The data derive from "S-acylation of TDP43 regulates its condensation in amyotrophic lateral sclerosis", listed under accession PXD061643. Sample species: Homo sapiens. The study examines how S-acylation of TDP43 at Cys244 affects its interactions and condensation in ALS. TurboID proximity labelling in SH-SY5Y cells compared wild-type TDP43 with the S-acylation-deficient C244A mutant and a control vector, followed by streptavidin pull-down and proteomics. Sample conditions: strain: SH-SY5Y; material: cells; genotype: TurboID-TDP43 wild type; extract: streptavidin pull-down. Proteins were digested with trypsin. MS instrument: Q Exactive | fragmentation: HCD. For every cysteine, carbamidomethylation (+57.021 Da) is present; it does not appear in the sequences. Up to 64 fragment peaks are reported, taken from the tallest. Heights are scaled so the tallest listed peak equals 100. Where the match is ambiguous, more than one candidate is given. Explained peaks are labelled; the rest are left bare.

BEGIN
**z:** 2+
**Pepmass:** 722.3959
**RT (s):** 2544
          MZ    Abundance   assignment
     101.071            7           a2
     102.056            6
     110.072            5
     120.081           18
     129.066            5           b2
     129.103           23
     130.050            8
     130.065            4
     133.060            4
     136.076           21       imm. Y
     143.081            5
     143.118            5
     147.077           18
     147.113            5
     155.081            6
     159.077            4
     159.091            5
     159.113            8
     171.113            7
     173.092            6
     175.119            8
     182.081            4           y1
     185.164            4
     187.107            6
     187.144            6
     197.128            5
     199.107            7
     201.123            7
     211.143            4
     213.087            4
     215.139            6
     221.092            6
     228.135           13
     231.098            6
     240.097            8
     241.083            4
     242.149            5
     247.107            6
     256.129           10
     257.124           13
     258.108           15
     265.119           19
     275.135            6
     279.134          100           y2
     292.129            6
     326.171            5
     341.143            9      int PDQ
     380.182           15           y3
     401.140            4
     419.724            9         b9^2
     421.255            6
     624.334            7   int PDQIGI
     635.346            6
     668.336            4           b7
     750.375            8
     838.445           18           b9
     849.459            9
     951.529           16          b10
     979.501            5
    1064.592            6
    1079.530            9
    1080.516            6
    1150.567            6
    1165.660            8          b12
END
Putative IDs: {"AGAKPDQIGIITPY": "almost certain"}
Elemental formula: C66H106N16O20; Theoretical neutral mass: 1442.7769 Da; Precursor mass error: +0.2 ppm; Share of listed intensity explained: 37%; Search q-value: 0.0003; Termini: one end was not made by the enzyme